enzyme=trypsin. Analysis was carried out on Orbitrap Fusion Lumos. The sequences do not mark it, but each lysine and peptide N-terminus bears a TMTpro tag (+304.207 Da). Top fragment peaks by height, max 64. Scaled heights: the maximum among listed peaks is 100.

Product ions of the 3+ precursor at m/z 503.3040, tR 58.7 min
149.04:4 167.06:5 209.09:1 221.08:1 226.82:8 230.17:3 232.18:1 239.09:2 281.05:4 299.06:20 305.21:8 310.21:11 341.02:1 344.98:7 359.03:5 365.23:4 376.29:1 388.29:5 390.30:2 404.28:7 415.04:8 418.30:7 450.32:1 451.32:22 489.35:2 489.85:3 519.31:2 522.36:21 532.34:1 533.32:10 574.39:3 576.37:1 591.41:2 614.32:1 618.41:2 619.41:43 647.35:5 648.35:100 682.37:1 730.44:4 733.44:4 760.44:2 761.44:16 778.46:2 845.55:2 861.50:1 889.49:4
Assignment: LDDIQPAK
Certainty: 99%
Runners-up: nothing close
Modified residues: only the fixed ones
Matched intensity: 68%
Backbone bonds with an ion: 7 of 7
Ion assignments: 305.21: intact tag | 310.21: y3++ | 390.30: a1 | 418.30: b1 | 451.32: y1 | 522.36: y2 | 533.32: b2 | 619.41: y3 | 648.35: b3 | 730.44: y4-NH3 | 733.44: a4 | 761.44: b4 | 861.50: a5 | 889.49: b5